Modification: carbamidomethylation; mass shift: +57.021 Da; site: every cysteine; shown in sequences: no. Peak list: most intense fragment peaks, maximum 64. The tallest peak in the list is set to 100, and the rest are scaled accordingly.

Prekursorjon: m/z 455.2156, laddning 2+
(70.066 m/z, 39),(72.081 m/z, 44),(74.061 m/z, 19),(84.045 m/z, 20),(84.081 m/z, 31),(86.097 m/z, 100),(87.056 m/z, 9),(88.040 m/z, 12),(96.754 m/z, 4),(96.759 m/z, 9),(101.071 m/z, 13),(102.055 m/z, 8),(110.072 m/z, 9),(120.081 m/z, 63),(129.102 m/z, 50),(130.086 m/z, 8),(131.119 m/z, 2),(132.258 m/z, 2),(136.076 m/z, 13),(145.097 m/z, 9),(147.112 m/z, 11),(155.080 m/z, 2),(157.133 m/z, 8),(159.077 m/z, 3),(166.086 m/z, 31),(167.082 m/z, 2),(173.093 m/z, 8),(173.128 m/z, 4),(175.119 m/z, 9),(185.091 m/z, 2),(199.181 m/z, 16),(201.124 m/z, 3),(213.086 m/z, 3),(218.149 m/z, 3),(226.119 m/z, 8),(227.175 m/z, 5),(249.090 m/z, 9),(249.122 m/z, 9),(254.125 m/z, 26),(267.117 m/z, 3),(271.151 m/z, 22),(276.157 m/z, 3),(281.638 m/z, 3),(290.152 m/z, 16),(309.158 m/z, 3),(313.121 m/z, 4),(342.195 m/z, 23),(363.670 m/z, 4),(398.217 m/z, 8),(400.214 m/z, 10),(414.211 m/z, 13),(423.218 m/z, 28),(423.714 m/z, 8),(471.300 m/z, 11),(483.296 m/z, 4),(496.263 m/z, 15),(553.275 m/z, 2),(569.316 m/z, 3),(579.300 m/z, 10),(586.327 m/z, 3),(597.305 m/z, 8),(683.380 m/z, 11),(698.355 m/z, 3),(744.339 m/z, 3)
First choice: NRPQTM(+15.99)F
Match confidence: 98%
Mods: oxidation on M6; Monoisotopic mass: 908.4174 Da; Error: -0.9 ppm; Matched intensity: 40%; Bond coverage: 4 of 6; Order not shown by the fragments: N1-R2, P3-Q4
Annotated peaks: 166.086 y1, 313.121 y2, 271.151 b2, 496.263 b4, 597.305 b5, 744.339 b6, 249.122 y2-CH4SO, 254.125 b2-NH3, 579.300 b5-H2O, 290.152 b5-H2O(2+), 363.670 b6-H2O(2+), 87.056 a1, 569.316 a5, 423.218 prec-CH4SO(2+), 70.066 imm(P), 74.061 imm(T), 84.045 imm(Q-NH3), 101.071 imm(Q), 120.081 imm(F)

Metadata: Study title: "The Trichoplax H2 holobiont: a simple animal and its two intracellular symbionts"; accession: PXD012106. Sample from Trichoplax sp. H2. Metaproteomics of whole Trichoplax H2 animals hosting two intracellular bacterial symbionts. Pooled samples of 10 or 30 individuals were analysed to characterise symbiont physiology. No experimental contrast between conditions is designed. The proteins had been digested by trypsin. Fragmentation was carried out by HCD, with Q Exactive as the instrument.